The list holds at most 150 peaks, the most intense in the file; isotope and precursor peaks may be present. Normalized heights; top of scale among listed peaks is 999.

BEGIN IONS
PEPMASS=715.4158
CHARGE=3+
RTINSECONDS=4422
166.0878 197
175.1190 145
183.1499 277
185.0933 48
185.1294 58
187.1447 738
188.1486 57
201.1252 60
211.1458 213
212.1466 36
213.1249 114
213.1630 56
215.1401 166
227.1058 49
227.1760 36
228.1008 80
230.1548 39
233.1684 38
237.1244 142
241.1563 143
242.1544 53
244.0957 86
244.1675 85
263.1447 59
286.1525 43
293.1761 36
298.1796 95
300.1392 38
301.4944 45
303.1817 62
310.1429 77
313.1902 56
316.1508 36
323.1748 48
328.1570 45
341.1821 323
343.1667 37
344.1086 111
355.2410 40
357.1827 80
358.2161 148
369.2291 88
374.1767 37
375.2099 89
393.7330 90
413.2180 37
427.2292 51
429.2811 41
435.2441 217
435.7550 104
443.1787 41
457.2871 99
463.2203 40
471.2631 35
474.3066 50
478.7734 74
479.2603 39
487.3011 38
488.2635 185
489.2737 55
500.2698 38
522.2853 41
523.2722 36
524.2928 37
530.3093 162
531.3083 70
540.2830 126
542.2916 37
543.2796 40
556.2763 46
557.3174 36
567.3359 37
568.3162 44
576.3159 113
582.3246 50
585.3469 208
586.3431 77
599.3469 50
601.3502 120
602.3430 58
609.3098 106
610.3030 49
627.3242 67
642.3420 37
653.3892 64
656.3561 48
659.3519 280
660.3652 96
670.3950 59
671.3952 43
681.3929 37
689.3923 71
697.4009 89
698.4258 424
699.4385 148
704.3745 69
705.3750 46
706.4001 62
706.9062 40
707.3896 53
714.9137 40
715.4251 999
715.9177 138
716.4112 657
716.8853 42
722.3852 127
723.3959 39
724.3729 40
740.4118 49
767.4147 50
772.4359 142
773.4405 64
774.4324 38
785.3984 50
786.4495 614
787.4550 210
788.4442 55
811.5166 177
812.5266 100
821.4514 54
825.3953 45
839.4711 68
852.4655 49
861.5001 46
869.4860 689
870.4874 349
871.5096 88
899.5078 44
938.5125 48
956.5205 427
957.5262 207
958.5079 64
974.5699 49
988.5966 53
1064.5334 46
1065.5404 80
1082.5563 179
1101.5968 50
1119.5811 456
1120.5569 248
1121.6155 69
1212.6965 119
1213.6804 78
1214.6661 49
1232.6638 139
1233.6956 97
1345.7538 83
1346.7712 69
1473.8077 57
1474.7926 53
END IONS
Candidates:
1) TIPLFVQLLYSPIENIQR (99%)
Modified residues: none | Error: +10.0 ppm | Intensity explained: 32% | Bond coverage: 12 of 17 | From protein: Catenin beta-1 (CTNNB1, P35222) | Position in protein: 595-612 | Protein's organism: Homo sapiens | Residues the ladder does not order: T1-I2, P3-V6, N15-I16
Assignments: 175.1190 [y1+]; 187.1447 [a2+]; 188.1486 [a2+ iso1]; 215.1401 [b2+]; 286.1525 [y2-NH3+]; 298.1796 [int(SPI)]; 303.1817 [y2+]; 358.2161 [int(PLF)]; 435.2441 [y7++]; 478.7734 [y8++]; 530.3093 [y4+]; 531.3083 [y4+ iso1]; 659.3519 [y5+]; 698.4258 [int(PLFVQL)]; 772.4359 [y6+]; 773.4405 [y6+ iso1]; 852.4655 [y7-NH3+]; 869.4860 [y7+]; 870.4874 [y7+ iso1]; 938.5125 [y8-H2O+]; 956.5205 [y8+]; 957.5262 [y8+ iso1]; 1119.5811 [y9+]; 1214.6661 [y10-H2O+]; 1232.6638 [y10+]; 1345.7538 [y11+]; 1473.8077 [y12+]

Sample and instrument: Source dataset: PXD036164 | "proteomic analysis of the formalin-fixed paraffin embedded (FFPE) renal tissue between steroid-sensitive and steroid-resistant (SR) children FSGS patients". Origin (species): Homo sapiens. The sample: material: kidney biopsy, formalin-fixed paraffin-embedded; clinical group: focal segmental glomerulosclerosis (children). For digestion, trypsin was used. Instrument and fragmentation method: Q Exactive HF, HCD.